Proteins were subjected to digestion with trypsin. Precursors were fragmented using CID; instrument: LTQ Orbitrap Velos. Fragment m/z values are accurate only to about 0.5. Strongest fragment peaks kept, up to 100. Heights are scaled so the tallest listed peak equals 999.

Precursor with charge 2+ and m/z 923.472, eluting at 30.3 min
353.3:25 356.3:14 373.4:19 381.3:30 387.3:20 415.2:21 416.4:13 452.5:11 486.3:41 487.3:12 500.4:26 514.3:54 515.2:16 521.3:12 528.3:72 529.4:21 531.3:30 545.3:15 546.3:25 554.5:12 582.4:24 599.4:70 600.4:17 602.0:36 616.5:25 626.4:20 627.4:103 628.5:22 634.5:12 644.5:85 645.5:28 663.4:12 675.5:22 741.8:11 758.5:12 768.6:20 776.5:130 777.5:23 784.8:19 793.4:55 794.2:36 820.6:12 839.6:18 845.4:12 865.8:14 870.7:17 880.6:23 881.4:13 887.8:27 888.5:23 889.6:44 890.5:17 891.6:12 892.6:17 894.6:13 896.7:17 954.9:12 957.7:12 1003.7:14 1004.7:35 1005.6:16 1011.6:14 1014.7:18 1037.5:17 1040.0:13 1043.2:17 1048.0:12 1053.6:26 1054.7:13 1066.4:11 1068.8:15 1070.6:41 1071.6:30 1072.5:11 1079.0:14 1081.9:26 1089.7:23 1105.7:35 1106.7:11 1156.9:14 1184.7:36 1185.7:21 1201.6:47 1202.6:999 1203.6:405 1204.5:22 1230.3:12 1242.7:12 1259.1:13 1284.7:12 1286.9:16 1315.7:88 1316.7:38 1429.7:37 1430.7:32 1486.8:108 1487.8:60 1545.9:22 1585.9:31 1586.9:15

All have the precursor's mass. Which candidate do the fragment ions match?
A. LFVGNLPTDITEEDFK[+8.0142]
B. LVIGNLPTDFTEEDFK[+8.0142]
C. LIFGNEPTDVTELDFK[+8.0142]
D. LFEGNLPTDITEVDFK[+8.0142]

Candidate A. b and y ions matched to peaks: 18 for A, 5 for B, 4 for C and 6 for D.

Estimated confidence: confident
Identified fragments: b5-NH3 (514.3); b5-NH3 iso1 (515.2); y4-H2O (528.3); b5 (531.3); y4 (546.3); y10 2+ (602.0); a6 (616.5); b6-NH3 (627.4); b6-NH3 iso1 (628.5); b6 (644.5); b6 iso1 (645.5); y5 (675.5); y6 (776.5); y6 iso1 (777.5); y7 (889.6); y7 iso1 (890.5); y8 (1004.7); y8 iso1 (1005.6); b10-NH3 (1053.6); b10-NH3 iso1 (1054.7); b10 (1070.6); b10 iso1 (1071.6); y9 (1105.7); y9 iso1 (1106.7); y10-H2O (1184.7); y10 (1202.6); y10 iso1 (1203.6); y11 (1315.7); y11 iso1 (1316.7); y13 (1486.8); y13 iso1 (1487.8); y14 (1585.9); y14 iso1 (1586.9)